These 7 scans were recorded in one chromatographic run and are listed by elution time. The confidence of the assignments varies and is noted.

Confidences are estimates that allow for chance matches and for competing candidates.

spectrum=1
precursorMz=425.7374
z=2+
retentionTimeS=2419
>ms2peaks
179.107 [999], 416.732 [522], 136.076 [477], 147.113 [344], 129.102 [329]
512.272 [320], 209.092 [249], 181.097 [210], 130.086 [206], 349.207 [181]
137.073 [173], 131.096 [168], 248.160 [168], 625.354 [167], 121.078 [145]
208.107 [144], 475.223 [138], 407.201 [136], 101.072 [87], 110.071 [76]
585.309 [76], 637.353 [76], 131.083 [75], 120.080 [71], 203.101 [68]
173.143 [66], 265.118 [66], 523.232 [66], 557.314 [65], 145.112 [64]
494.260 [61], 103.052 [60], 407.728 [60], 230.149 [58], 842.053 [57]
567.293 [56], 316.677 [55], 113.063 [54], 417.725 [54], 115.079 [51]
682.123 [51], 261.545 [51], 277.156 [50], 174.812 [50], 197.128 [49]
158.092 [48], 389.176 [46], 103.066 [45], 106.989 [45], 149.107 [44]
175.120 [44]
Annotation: 147.113 is y1; 248.160 is y2; 349.207 is y3; 512.272 is y4; 625.354 is y5; 129.102 is y1-H2O; 130.086 is y1-NH3; 230.149 is y2-H2O; 494.260 is y4-H2O; 208.107 is b2-H2O; 209.092 is b2-NH3; 101.072 is a1; 416.732 is p-H2O^2; 203.101 is int. TT; 265.118 is int. YT; 277.156 is int. IY; 136.076 is imm(Y)
Candidate: QPIYTTK [0.95]
Chemical formula: C39H63N9O12
Precursor mass error: +0.7 ppm
Bond coverage: 5 of 6
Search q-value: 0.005
From protein: glutathione transferase (GSTF3, A9RSP0)

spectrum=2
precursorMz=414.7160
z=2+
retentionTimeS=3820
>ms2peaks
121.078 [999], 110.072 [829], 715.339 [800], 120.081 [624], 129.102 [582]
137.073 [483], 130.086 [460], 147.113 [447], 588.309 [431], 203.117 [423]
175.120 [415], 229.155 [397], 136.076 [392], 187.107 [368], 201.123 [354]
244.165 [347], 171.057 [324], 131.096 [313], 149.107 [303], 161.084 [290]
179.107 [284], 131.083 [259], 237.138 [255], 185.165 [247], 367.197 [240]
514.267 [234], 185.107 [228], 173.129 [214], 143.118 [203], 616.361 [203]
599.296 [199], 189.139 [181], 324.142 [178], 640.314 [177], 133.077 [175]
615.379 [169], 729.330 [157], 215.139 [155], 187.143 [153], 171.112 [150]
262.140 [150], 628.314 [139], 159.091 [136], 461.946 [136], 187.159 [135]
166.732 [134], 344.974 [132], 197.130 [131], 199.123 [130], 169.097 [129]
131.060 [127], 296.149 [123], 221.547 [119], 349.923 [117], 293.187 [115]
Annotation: 147.113 is y1; 367.197 is y3; 514.267 is y4; 628.314 is y5; 715.339 is y6; 201.123 is b2; 129.102 is y1-H2O; 130.086 is y1-NH3; 173.129 is a2; 120.081 is imm(F); 136.076 is imm(Y)
Candidate: ISNFGYK [0.90]
Chemical formula: C39H57N9O11
Precursor mass error: -0.4 ppm
Bond coverage: 5 of 6
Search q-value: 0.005
From protein: LysM domain-containing protein (LOC112295297, A0A7I4D542)

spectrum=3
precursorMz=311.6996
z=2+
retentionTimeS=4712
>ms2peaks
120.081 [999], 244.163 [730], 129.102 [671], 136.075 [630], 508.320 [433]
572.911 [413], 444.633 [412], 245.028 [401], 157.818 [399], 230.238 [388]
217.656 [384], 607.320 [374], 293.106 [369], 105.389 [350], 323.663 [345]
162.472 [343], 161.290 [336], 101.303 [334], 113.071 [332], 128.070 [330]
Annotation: nothing assigned
Candidate: no peptide assigned

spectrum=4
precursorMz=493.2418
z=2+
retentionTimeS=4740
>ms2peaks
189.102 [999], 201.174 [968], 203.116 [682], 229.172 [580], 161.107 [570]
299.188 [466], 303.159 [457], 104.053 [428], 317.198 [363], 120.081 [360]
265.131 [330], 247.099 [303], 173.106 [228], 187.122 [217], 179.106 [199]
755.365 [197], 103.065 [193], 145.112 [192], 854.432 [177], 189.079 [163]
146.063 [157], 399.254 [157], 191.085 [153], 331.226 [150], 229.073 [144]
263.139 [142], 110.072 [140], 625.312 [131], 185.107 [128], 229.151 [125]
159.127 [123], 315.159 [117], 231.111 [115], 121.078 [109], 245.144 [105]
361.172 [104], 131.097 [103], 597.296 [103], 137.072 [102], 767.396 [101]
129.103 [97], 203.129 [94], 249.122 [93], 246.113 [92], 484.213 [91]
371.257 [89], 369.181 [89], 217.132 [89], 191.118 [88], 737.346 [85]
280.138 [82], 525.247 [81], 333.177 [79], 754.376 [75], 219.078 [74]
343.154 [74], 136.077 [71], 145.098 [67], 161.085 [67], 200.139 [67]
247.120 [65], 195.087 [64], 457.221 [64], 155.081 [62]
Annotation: 484.213 is y5; 597.296 is y6; 767.396 is y8; 854.432 is y9; 219.078 is b2; 191.085 is a2; 104.053 is imm(M); 110.072 is imm(H)
Candidate: MSGLIHGPSS [0.55]; alternatively another sequence or form [0.45]

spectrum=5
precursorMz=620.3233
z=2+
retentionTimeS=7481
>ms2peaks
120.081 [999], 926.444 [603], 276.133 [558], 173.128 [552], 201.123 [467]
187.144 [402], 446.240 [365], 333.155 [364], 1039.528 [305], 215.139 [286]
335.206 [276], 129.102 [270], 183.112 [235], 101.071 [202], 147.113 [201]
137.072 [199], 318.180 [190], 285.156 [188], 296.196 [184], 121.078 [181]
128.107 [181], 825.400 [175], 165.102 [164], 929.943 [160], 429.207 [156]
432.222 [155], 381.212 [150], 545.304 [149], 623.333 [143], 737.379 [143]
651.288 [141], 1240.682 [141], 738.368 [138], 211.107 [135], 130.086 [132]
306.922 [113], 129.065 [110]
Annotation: 147.113 is y1; 623.333 is y5; 738.368 is y6; 825.400 is y7; 926.444 is y8; 1039.528 is y9; 201.123 is b2; 129.102 is y1-H2O; 130.086 is y1-NH3; 183.112 is b2-H2O; 296.196 is b3-H2O; 173.128 is a2; 187.144 is int. TL-CO; 215.139 is int. TL; 120.081 is imm(F)
Candidate: VTLTSDSFLEK [0.90]
Chemical formula: C55H90N12O20
Precursor mass error: -6.0 ppm
Bond coverage: 6 of 10
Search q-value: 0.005
From protein: VWFA domain-containing protein (LOC112285653, A0A2K1K686)

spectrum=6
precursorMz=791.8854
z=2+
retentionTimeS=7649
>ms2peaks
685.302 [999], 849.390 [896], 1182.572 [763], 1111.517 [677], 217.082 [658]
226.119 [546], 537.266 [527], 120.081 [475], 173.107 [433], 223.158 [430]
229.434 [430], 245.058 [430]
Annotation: 1111.517 is y9; 1182.572 is y10; 217.082 is b2
Candidate: TDALATYSEVEEVR [0.60]; alternatively another sequence or form [0.40]

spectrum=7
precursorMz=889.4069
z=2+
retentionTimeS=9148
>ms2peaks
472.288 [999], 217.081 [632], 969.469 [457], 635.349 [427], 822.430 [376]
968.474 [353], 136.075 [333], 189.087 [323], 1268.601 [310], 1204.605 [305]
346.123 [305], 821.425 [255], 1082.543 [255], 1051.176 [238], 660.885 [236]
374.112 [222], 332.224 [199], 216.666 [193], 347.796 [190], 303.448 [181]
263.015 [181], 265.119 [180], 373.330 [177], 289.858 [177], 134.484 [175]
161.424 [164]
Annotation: nothing assigned
Candidate: unknown

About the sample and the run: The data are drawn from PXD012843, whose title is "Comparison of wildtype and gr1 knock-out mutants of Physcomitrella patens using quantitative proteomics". The material is from Physcomitrium patens. The study asks how loss of the plastid/mitochondrial glutathione reductase GR1 affects the moss proteome and redox balance. Wild-type background (redox sensor line) and gr1 knockout protonema were metabolically labelled with 15N and mixed, under low light or after 1 h of high light, with one label swap per light condition. Conditions of this sample: material: protonema; treatment: low light; mixed genotypes: wild type background (plastid roGFP2 sensor line) and gr1 knockout. Protease used: trypsin. MS/MS on Q Exactive, fragmentation by HCD.